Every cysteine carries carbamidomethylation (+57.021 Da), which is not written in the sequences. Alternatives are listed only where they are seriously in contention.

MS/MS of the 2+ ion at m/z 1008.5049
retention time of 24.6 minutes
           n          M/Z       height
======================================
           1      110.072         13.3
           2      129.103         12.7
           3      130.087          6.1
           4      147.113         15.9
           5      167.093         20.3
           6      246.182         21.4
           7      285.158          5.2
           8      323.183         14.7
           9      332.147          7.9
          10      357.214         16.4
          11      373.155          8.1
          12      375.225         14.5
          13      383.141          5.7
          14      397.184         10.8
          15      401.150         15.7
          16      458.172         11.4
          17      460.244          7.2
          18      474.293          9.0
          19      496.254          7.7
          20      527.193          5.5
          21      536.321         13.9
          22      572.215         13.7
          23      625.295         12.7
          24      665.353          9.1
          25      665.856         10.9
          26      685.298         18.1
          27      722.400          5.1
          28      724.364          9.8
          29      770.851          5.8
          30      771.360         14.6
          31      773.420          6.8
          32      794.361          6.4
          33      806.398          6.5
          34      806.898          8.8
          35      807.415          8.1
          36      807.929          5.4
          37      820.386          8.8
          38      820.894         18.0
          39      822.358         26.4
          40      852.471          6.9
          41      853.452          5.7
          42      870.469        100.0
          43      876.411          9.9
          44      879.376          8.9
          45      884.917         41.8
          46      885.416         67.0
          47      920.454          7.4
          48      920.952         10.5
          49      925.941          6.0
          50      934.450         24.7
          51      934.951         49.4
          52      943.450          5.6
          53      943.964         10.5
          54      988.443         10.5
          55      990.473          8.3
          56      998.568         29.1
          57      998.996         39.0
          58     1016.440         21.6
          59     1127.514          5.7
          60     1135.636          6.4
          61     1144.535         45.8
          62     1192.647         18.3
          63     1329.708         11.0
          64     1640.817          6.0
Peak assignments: no assignments
Leading candidate: no peptide assigned
Neutral mass: 2014.995 Da

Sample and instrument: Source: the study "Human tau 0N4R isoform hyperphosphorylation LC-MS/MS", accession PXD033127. The sample under study is from Homo sapiens. Experimental condition: material: recombinant tau 0N4R protein; genotype: wild type tau; treatment: PKA then GSK-3beta phosphorylation. Protein digestion was performed with trypsin. The peptides were measured on Q Exactive.